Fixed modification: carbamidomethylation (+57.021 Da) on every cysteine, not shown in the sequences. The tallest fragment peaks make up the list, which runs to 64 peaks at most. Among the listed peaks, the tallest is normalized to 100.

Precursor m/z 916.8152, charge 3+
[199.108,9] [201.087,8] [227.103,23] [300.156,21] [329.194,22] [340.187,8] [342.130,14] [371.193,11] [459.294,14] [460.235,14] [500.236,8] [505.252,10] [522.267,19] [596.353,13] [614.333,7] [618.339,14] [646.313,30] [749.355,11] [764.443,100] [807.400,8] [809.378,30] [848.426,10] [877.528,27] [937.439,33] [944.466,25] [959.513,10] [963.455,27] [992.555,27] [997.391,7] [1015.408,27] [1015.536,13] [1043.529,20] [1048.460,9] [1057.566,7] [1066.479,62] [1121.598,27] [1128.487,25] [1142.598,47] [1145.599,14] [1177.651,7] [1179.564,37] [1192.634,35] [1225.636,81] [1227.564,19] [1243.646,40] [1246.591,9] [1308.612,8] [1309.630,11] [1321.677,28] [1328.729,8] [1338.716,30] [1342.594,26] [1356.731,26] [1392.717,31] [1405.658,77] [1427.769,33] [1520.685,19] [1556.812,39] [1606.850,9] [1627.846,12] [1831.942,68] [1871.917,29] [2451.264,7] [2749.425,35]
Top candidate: DALAEVAHHVVTLAEAEDLPAHGAALK, probability 0.99
Mods: none | Elemental formula: C121H194N34O39 | Mass error: -0.2 ppm | Bonds covered: 17 of 26 | Source protein: Histidinol dehydrogenase (hisD, A0ABY3Z8B6) | Protein's organism: Streptomyces rimosus | Neutral mass: 2747.424 Da | Stretches of unproven order: D1-L3, V6-H8, P20-A21, G23-K27
Interpreted peaks: 459.294 is y5, 596.353 is y6, 764.443 is y8, 877.528 is y9, 992.555 is y10, 1121.598 is y11, 1192.634 is y12, 1321.677 is y13, 1392.717 is y14, 1606.850 is y16, 300.156 is b3, 371.193 is b4, 500.236 is b5, 807.400 is b8, 944.466 is b9, 1043.529 is b10, 522.267 is b10 2+, 1142.598 is b11, 1243.646 is b12, 1356.731 is b13, 1427.769 is b14, 1556.812 is b15, 1627.846 is b16, 1871.917 is b18, 1225.636 is b12-H2O, 1338.716 is b13-H2O, 1015.536 is a10, 1328.729 is a13, 201.087 is int(AE), 505.252 is int(PAHGAA)

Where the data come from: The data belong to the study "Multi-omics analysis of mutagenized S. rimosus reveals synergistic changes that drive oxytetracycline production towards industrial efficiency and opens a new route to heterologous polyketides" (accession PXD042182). The sample was obtained from Streptomyces rimosus subsp. rimosus. Sample details: material: cells. Digestion enzyme: trypsin. Tandem mass spectra were obtained on Q Exactive HF. Where isotope peaks gave a fragment's charge, it was converted to its singly charged m/z.